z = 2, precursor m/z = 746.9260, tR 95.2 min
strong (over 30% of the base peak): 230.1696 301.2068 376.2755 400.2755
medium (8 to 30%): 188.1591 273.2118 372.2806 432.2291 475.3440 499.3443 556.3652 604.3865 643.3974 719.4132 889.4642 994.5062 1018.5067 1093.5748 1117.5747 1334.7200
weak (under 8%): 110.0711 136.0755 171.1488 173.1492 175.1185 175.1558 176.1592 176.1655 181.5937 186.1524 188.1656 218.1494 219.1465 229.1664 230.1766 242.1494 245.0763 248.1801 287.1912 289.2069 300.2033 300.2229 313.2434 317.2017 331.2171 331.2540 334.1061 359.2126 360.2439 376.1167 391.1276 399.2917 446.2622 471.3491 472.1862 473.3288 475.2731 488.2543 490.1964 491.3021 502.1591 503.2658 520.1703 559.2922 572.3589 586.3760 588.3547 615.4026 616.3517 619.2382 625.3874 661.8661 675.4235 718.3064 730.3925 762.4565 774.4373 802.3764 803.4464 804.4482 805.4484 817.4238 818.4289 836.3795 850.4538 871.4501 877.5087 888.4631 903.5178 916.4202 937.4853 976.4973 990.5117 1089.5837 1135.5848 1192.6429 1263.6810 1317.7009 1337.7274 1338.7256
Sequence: [TMT6plex]-AVVGSMDEVK[TMT6plex]
Certainty: 99%
Mods: a TMT 6/10/11-plex tag on the N-terminus and a TMT 6/10/11-plex tag on K10
Elemental formula: C59[13C]8H115N13[15N]2O20S
Monoisotopic mass: 1491.8373 Da
Precursor error: +0.1 ppm
Matched intensity: 74%
Backbone bonds with an ion: 9 of 9
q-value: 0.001
Measured neutral mass: 1491.837 Da
Termini: one end was not made by the enzyme
Order not shown by the fragments: none
Marked peaks: 230.1696 -> intact tag, 245.0763 -> int. DE, 273.2118 -> a1, 301.2068 -> b1, 334.1061 -> int. SMD, 372.2806 -> a2, 376.1167 -> int. MDE, 376.2755 -> y1, 391.1276 -> int. GSMD, 400.2755 -> b2, 471.3491 -> a3, 475.3440 -> y2, 499.3443 -> b3, 556.3652 -> b4, 586.3760 -> y3-H2O, 604.3865 -> y3, 615.4026 -> a5, 625.3874 -> b5-H2O, 643.3974 -> b5, 719.4132 -> y4, 774.4373 -> b6, 850.4538 -> y5, 871.4501 -> b7-H2O, 889.4642 -> b7, 937.4853 -> y6, 976.4973 -> y7-H2O, 990.5117 -> a8, 994.5062 -> y7, 1018.5067 -> b8, 1089.5837 -> a9, 1093.5748 -> y8, 1117.5747 -> b9, 1192.6429 -> y9

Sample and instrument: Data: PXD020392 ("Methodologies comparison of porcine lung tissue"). Sample species: Sus scrofa domesticus. Conditions of this sample: material: lung tissue; tmt mix: control and hydrogen sulfide inhalation lung samples; fraction: fraction 4. The proteins were cleaved with trypsin. MS2 spectra: HCD, acquired on Orbitrap Fusion Lumos.